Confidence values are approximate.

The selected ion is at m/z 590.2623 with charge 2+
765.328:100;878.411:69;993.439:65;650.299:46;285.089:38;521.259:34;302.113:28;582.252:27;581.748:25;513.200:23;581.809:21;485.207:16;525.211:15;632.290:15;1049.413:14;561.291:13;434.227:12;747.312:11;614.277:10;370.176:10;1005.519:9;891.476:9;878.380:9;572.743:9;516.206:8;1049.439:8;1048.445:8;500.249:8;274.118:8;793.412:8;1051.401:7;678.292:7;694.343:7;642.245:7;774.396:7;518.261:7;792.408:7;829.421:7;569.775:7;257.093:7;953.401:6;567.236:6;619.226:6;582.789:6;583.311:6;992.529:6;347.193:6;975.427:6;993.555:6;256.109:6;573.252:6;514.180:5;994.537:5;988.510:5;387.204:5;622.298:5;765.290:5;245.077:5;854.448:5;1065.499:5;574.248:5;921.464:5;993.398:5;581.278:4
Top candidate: WDIDESSAEK
Estimated probability: 99%
Other candidates: -
Mods: none; Formula: C50H74N12O21; Explained intensity: 53%; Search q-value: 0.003; Neutral mass: 1178.510 Da; Termini: one end was not made by the enzyme; Residues the ladder does not order: A8-K10
Ion assignments: 765.328 [y7] | 878.411 [y8] | 993.439 [y9] | 650.299 [y6] | 521.259 [y5] | 302.113 [b2] | 582.252 [prec-NH3^2+i] | 581.748 [prec-NH3^2] | 632.290 [y6-H2O] | 434.227 [y4] | 747.312 [y7-H2O] | 274.118 [a2] | 347.193 [y3] | 975.427 [y9-H2O] | 387.204 [a3] | 245.077 [internal-DE]

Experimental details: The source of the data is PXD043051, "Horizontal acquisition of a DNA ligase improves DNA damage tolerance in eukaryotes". The analysed material came from Adineta vaga. Recorded for this sample: material: whole animal soluble protein extract. Proteins were digested with trypsin. Instrument for these spectra: timsTOF Pro.